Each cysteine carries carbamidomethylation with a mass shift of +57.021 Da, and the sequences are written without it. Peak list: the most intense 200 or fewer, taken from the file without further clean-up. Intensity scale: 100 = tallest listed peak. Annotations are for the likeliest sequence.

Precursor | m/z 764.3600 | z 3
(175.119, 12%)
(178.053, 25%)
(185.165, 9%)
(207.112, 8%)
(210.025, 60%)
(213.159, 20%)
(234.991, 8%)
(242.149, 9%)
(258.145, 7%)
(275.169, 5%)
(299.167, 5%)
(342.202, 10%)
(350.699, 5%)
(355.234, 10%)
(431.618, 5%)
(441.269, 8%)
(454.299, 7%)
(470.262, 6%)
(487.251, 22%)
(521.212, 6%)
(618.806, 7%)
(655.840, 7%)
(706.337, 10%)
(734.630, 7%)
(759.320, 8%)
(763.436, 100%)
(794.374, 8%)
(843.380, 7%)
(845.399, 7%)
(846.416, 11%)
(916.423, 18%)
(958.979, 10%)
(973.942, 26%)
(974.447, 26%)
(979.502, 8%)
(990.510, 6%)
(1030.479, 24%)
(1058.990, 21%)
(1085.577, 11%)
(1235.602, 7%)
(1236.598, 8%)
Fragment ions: 175.119 y1; 521.212 y4; 759.320 y6; 916.423 y14²⁺; 973.942 y15²⁺; 1030.479 y16²⁺; 1058.990 y17²⁺; 706.337 b7; 845.399 b8-NH3; 258.145 int SGL; 974.447 y15²⁺ 13C
Proposed peptides:
1. SSGLDFVRPNWCITHCADR (90%)
Modified residues: only the fixed ones; Molecular formula: C97H147N31O30S2; Share of listed intensity explained: 28%; Bonds covered: 8 of 18; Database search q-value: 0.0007; Protein: Uncharacterized protein ZK1320.2 (ZK1320.2, Q09364); Residues: 48-66; Protein's organism: Caenorhabditis elegans
Another precursor seems to contribute: VLEVIKDLEPDQK (2+, m/z 763.43): 213.159 b2; 275.169 y2; 342.202 b3; 441.269 b4; 487.251 y4; 1085.577 y9

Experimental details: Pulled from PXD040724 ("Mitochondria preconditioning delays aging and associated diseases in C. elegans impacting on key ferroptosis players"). Taxonomy: Caenorhabditis elegans. Experimental condition: material: whole worms; extract: tryptic digest of worm lysate. Protease used: trypsin. Acquired on Q Exactive.